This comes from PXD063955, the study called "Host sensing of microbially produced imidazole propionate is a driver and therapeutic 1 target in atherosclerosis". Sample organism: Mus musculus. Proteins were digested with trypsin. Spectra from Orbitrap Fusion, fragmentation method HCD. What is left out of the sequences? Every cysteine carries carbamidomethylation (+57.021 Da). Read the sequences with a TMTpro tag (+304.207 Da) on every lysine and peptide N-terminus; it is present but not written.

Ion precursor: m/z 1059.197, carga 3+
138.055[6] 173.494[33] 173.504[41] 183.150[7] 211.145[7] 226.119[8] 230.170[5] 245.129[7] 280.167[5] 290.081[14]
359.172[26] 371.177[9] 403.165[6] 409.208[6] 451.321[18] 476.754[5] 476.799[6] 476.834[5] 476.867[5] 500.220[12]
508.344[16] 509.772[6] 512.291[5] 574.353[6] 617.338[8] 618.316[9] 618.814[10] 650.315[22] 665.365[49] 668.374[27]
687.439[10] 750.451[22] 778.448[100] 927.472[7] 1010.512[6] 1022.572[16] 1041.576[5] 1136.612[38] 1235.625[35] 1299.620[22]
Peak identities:
y1 +K	451.32
y2 +G	508.34
y3 +C	668.37
y5 +CV	927.47
y9	1299.62
y9^2	650.32
b3 +SLC	665.37
b4 +I	778.45
b6 +PF	1022.57
b7 +N	1136.61
y6-64	1010.51
y9-64	1235.63
y9-64^2	618.32
a4	750.45
IP-28 internal	183.15
IP internal	211.15
QP internal	226.12
PF internal	245.13
CE internal	290.08
PFN internal	359.17
CIP internal	371.18
LCE internal	403.17
PLCE internal	500.22
y9-64^2 iso1	618.81
Proposed peptide: SLCIPFNPLCELQPGAM[Oxidation]CVCGK [90%]
Mods: oxidation on M17
Chemical formula: C124[13C]14H225N31[15N]4O39S5
Monoisotopic mass: 3174.5654 Da
Matched intensity: 76%
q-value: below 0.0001
Protein match: Bifunctional glutamate/proline--tRNA ligase (Eprs1, Q8CGC7)
Position in protein: 1478-1499
Protein's organism: Mus musculus
Observed mass: 3174.569 Da
Stretches of unproven order: S1-C3, P5-F6, P8-Q13, P14-M17, C18-V19